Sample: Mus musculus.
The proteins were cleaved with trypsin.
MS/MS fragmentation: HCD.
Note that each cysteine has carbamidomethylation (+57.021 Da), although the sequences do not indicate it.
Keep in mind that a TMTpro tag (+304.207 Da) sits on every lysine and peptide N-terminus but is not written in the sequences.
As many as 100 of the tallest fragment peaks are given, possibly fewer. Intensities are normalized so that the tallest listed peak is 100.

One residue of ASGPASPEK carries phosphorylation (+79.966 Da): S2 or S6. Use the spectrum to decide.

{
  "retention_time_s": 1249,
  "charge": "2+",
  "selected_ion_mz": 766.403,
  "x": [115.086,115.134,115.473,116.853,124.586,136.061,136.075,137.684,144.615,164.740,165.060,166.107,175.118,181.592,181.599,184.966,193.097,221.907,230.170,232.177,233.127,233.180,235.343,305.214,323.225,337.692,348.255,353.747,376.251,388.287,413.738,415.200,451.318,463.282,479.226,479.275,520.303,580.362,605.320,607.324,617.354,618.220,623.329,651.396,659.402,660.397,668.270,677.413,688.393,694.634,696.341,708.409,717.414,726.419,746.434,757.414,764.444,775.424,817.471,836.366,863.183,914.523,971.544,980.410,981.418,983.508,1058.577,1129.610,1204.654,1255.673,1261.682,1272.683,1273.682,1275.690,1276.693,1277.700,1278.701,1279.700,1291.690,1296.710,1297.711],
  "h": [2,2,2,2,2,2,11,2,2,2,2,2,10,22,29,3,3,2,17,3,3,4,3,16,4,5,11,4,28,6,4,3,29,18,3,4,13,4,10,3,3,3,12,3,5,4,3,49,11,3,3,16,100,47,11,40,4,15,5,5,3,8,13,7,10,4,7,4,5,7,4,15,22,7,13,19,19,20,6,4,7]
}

S6 is the site: ASGPAS[+79.9663]PEK. S6 fits b2 at 463.282, b3 at 520.303 and b5 at 688.393; the alternative, S2, fails to.

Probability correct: 99%
Fragment matches: 717.414 -> precursor-H3PO4^2, 677.413 -> y3, 451.318 -> y1, 376.251 -> b1, 463.282 -> b2, 305.214 -> whole tag, 971.544 -> y7-H3PO4, 520.303 -> b3, 688.393 -> b5, 746.434 -> y4-H3PO4, 348.255 -> a1, 914.523 -> y6-H3PO4, 1058.577 -> y8-H3PO4, 659.402 -> y3-H2O, 817.471 -> y5-H3PO4, 660.397 -> a5, 580.362 -> y2, 983.508 -> b8-H3PO4, 617.354 -> b4